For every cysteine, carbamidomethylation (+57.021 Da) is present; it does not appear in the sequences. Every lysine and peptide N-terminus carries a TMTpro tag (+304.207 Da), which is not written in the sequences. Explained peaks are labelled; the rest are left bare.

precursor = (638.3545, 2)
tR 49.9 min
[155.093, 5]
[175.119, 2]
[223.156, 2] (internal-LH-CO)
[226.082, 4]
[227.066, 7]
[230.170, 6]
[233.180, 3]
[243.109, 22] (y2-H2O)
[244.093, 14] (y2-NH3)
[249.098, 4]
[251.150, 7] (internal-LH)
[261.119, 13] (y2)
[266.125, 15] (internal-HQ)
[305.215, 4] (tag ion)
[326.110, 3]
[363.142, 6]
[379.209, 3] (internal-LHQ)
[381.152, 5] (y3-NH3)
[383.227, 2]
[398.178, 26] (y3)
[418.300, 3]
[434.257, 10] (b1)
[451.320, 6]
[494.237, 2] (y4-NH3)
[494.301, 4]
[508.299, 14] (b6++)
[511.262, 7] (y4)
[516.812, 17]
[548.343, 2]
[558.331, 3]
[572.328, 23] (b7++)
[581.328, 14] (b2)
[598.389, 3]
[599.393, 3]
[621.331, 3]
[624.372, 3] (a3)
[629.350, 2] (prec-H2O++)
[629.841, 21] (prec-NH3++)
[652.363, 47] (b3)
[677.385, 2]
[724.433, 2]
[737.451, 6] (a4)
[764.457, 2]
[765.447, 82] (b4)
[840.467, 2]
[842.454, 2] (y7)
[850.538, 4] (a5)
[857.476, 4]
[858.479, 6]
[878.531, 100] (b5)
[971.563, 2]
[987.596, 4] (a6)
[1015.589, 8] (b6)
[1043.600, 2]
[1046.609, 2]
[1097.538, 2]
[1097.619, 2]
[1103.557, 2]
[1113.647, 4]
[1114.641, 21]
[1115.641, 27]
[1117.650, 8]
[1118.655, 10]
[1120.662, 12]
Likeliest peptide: EFAILHQN [very strong, 99%]
Molecular formula: C52[13C]7H91N13[15N]2O16
Intensity explained: 70%
Backbone bonds with an ion: 7 of 7
Protein: Sorting nexin-27 (Snx27, Q3UHD6)
Position in protein: 197-204
Cleavage: one end was not made by the enzyme

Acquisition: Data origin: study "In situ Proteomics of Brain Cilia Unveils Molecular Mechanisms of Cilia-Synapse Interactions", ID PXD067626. The biological source of the sample is Mus musculus. The sample: extract: streptavidin-enriched biotinylated proteins; fraction: fraction 5. Digestion of the proteins employed trypsin. How were the ions fragmented? By HCD.